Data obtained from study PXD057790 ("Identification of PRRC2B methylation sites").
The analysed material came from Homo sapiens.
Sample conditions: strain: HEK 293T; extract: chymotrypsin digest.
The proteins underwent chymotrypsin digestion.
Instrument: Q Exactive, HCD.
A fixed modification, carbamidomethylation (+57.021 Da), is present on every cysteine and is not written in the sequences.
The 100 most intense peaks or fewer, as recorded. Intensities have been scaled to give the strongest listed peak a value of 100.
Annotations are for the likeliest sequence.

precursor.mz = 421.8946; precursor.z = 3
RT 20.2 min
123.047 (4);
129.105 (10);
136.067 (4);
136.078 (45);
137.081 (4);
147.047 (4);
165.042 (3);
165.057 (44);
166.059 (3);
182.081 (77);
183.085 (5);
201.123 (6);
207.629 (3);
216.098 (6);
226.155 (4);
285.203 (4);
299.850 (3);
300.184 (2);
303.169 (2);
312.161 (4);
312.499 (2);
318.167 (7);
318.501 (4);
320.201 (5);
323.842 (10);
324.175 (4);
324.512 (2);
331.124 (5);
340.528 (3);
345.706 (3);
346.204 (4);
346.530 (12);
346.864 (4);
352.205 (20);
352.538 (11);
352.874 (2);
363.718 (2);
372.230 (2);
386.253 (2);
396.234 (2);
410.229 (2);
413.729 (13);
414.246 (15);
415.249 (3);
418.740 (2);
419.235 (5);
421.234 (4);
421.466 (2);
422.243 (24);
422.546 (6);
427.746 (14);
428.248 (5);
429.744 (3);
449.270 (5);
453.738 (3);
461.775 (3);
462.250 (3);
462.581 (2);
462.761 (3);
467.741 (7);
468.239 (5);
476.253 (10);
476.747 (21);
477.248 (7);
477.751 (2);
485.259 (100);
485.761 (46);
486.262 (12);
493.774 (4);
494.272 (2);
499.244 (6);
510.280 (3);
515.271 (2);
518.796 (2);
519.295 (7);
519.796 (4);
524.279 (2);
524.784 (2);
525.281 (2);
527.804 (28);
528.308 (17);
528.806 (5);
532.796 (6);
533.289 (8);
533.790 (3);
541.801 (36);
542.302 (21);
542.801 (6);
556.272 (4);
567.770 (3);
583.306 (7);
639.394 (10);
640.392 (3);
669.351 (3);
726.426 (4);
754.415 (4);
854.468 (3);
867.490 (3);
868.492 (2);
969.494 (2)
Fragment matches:
Y immonium 136.078
Y immonium 13C 137.081
y1 182.081
y1 13C 183.085
b3^2 207.629
internal SQ 216.098
internal PK 226.155
b2 285.203
b5^2 320.201
internal SQD 331.124
b6^2 363.718
a3 386.253
b3-H2O 396.234
b3 414.246
b3 13C 415.249
b7-H2O^2 418.740
b7-NH3^2 419.235
b7^2 427.746
b7^2 13C 428.248
b8-H2O^2 476.253
b8-NH3^2 476.747
b8-NH3^2 13C 477.248
b8-NH3^2 13C2 477.751
b8^2 485.259
b8^2 13C 485.761
b8^2 13C2 486.262
b9-H2O^2 532.796
b9-NH3^2 533.289
b9-NH3^2 13C 533.790
b9^2 541.801
b9^2 13C 542.302
b9^2 13C2 542.801
internal PKSQD 556.272
b5 639.394
b5 13C 640.392
b6 726.426
What it could be:
1. RKEPKSQDIY [almost certain]
Mods: none | Elemental formula: C55H90N16O18 | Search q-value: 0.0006 | Source protein: Large ribosomal subunit protein eL18 (RPL18, Q07020) | Position in protein: 15-24 | Taxon: Homo sapiens | Measured neutral mass: 1262.662 Da | Cleavage: one end was not made by the enzyme | Order not fixed by the main ion series: R1-K2, P4-K5